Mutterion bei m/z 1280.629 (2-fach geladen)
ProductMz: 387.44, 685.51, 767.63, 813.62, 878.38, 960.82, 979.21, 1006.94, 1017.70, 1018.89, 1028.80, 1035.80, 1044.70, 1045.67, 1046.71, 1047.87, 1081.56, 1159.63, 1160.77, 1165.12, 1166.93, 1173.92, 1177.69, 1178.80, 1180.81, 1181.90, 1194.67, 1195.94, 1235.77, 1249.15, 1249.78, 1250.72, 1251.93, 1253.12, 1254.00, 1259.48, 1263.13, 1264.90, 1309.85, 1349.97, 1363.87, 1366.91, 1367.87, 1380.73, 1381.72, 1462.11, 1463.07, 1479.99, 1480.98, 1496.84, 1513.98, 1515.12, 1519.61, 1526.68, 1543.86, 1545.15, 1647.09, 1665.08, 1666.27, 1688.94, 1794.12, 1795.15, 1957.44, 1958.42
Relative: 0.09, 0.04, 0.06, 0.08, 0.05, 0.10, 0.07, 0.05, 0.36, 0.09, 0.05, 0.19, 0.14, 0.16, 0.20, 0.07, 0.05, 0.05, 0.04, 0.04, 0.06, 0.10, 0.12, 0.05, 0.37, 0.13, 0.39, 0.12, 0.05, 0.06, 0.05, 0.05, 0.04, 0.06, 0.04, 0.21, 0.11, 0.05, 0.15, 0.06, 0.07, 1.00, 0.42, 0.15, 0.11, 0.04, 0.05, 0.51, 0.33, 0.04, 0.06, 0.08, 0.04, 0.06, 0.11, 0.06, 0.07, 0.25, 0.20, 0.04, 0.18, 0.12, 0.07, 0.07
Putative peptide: TNC[Carbamidomethyl]DLYEK[Carbamidomethyl]LGEYGFQNAILVR (confidence 90%)
Theoretical neutral mass: 2559.2428 Da
Share of listed intensity explained: 72%
Bonds covered: 13 of 20
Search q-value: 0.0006
Precursor neutral mass: 2559.243 Da
Residues the ladder does not order: T1-D4, N16-I18, L19-R21
Interpreted peaks: 387.44 is y3+ | 685.51 is y6+ | 767.63 is b6+ | 813.62 is y7+ | 878.38 is b7-H2O+ | 960.82 is y8+ | 979.21 is y16++ | 1017.70 is y9+ | 1018.89 is y9+ iso1 | 1035.80 is y17++ | 1081.56 is b8+ | 1177.69 is b9-NH3+ | 1178.80 is b9-NH3+ iso1 | 1180.81 is y10+ | 1181.90 is y10+ iso1 | 1194.67 is b9+ | 1309.85 is y11+ | 1349.97 is y12-NH3+ | 1363.87 is b11-NH3+ | 1366.91 is y12+ | 1367.87 is y12+ iso1 | 1380.73 is b11+ | 1381.72 is b11+ iso1 | 1479.99 is y13+ | 1480.98 is y13+ iso1 | 1526.68 is b12-NH3+ | 1543.86 is b12+ | 1647.09 is y14-H2O+ | 1665.08 is y14+ | 1666.27 is y14+ iso1 | 1794.12 is y15+ | 1795.15 is y15+ iso1

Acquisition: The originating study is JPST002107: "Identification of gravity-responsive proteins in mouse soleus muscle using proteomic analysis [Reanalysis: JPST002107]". Source organism: Mus musculus. enzyme=trypsin. For these measurements the instrument was LTQ Orbitrap Elite and fragmentation was done by CID. Fragment tolerance: 0.5 m/z.